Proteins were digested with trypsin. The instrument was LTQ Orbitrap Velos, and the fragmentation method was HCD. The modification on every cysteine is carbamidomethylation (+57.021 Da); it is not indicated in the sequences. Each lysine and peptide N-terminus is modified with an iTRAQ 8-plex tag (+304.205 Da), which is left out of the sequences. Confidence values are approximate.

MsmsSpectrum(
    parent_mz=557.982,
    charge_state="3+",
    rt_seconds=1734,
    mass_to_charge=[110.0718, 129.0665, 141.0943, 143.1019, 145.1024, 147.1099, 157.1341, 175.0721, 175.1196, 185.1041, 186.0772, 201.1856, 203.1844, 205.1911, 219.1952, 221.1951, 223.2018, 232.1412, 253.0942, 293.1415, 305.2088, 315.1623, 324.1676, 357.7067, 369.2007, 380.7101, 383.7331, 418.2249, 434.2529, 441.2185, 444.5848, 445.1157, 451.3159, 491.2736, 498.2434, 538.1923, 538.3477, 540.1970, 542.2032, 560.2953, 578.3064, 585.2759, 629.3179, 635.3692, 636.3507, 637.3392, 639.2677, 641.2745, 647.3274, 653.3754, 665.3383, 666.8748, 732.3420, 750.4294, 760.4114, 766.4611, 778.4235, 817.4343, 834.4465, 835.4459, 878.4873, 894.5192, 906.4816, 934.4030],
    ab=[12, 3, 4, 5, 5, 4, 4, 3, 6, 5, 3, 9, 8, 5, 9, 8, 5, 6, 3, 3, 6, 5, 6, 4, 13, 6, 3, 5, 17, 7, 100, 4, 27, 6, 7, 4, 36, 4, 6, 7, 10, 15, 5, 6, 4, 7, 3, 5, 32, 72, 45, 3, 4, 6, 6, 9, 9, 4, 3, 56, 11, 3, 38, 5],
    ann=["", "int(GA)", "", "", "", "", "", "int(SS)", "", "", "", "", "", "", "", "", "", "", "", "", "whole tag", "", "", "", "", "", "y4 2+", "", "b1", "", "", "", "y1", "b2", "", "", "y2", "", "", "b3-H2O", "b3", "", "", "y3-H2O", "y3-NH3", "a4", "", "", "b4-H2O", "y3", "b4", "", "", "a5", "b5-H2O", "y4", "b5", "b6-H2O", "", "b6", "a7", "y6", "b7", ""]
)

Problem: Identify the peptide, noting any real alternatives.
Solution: EGSSIGAIDSK, probability 0.99

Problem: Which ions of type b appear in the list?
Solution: b1, b2, b3, b4, b5, b6 and b7.

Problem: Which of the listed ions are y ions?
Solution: y1, y2, y3, y4 and y6.

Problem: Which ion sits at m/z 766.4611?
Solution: That peak, m/z 766.4611, is y4: the last 4 residues (IDSK), charge 1+.